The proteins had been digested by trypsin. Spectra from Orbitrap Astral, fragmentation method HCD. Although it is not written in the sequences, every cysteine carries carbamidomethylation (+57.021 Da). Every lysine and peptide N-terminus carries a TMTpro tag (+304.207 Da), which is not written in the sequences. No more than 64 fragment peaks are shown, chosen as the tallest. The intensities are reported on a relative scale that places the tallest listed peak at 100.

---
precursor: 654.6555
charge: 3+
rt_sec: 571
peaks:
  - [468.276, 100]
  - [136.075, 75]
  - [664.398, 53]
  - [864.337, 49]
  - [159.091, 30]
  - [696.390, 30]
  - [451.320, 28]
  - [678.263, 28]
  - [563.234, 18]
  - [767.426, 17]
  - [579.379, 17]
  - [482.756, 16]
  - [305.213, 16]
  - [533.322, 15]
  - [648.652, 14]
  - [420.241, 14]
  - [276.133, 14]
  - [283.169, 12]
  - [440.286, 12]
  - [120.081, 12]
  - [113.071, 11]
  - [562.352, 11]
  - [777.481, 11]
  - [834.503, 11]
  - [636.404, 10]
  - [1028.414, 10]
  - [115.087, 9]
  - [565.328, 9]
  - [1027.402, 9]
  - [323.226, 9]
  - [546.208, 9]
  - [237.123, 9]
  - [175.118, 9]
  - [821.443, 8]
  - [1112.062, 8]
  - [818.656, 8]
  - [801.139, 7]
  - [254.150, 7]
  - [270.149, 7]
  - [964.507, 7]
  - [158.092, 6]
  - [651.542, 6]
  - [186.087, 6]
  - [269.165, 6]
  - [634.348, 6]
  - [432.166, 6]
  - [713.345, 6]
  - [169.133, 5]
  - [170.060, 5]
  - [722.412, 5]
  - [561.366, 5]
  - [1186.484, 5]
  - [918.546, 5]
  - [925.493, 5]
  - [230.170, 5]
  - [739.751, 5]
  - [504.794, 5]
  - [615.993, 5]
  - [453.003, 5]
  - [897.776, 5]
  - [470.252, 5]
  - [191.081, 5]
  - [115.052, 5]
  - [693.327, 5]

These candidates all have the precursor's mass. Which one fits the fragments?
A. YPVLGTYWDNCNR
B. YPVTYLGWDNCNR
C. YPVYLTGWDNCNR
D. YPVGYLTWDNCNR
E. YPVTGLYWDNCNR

A, YPVLGTYWDNCNR.

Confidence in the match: high
Peaks accounted for:
468.276 b1
136.075 imm(Y)
664.398 b3
864.337 y6
159.091 imm(W)
678.263 y5
563.234 y4
305.213 cleaved tag
648.652 precursor-H2O^3
440.286 a1
777.481 b4
834.503 b5
636.404 a3
1028.414 y7 M+1
565.328 b2
1027.402 y7
546.208 y4-NH3
175.118 y1
158.092 y1-NH3
432.166 y3-NH3